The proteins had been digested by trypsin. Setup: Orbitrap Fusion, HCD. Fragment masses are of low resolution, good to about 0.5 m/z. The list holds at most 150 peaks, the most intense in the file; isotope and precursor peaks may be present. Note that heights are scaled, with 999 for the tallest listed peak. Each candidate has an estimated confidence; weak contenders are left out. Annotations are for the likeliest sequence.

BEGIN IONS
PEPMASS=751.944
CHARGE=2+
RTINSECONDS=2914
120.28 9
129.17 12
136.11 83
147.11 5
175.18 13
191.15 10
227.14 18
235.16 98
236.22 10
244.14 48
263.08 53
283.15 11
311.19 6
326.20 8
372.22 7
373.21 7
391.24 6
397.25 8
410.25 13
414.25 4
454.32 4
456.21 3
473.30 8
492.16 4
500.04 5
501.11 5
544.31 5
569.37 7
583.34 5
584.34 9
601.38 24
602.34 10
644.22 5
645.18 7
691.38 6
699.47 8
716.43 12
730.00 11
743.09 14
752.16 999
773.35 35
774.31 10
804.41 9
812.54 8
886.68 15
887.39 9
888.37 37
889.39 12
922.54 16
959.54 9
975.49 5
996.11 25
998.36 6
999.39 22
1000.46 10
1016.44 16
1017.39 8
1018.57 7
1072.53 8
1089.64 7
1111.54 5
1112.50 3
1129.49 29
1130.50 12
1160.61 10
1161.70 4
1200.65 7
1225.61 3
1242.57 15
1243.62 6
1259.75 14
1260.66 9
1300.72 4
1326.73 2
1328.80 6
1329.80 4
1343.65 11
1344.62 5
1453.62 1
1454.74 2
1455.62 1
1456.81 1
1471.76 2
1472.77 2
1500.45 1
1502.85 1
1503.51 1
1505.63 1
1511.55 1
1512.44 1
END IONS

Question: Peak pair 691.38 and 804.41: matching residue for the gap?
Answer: Between the peaks lies a gap of 113.03, matching leucine or isoleucine (L/I), for which the residue mass is 113.08.

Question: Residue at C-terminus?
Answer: R, arginine.

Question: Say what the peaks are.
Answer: [(175.18, "y1"), (544.31, "y4"), (691.38, "y5"), (804.41, "y6"), (1089.64, "y9"), (1160.61, "y10"), (1259.75, "y11"), (244.14, "b2"), (699.47, "b7"), (812.54, "b8"), (959.54, "b9"), (1200.65, "b11"), (1328.80, "b12"), (227.14, "b2-NH3"), (326.20, "b3-NH3"), (397.25, "b4-NH3"), (569.37, "b6-NH3"), (1300.72, "a12"), (743.09, "precursor-H2O 2+"), (120.28, "F immonium"), (1161.70, "y10 M+1"), (1260.66, "y11 M+1"), (1329.80, "b12 M+1")]

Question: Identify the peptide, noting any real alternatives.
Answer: SRVAATILFLQQR (99%)